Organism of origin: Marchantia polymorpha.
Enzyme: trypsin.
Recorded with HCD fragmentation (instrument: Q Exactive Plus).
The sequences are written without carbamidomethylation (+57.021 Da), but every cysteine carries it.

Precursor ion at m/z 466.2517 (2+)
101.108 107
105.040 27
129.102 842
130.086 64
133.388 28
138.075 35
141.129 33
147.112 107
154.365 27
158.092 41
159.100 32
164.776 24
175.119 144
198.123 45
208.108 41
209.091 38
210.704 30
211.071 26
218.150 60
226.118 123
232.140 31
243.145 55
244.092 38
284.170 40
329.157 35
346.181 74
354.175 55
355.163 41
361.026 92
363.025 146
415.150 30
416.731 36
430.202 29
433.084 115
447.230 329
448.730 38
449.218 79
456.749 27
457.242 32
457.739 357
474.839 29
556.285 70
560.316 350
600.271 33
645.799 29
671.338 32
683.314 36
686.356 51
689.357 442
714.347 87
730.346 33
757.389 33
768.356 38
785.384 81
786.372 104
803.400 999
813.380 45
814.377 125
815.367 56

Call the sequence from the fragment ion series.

Precursor: m/z 466.2517; charge: 2+; neutral mass: 930.489 Da.

y-ion ladder, read starting at the C-terminus, from H2O plus a proton (19.018):
y1 175.119: +156.101 = R
y2 232.140: +57.021 = G
y3 346.181: +114.041 = N
y4 447.230: +101.049 = T
y5 560.316: +113.086 = L/I
y6 689.357: +129.041 = E
y7 803.400: +114.043 = N
Taking the last y ion from MH+ leaves 128.10 = K

b series (read from the N-terminus; start 1.007, a proton):
b2 243.145: +242.138 = a gap consistent with E + L/I, or K + N
b? 757.389: +514.244 = residues not identified by this step
Remaining mass between the last b ion and MH+ - H2O: 156.10 = R

The match is the peptide KNEITNGR. Its calculated mass is 930.488 Da. Telling L from I takes more than these masses.

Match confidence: firm, 99%
Labelled peaks: y(7) = 803.400 | y(6) = 689.357 | precursor-NH3 2+ = 457.739 | y(5) = 560.316 | y(4) = 447.230 | y(1) = 175.119 | b(2)-NH3 = 226.118 | a(1) = 101.108 | y(7)-NH3 = 786.372 | y(7)-H2O = 785.384 | y(3) = 346.181 | b(3)-H2O = 354.175 | b(2) = 243.145 | y(1)-NH3 = 158.092 | b(3)-NH3 = 355.163 | internal NE = 244.092 | y(3)-NH3 = 329.157 | b(7) = 757.389 | precursor-H2O 2+ = 457.242 | y(2) = 232.140 | y(4)-NH3 = 430.202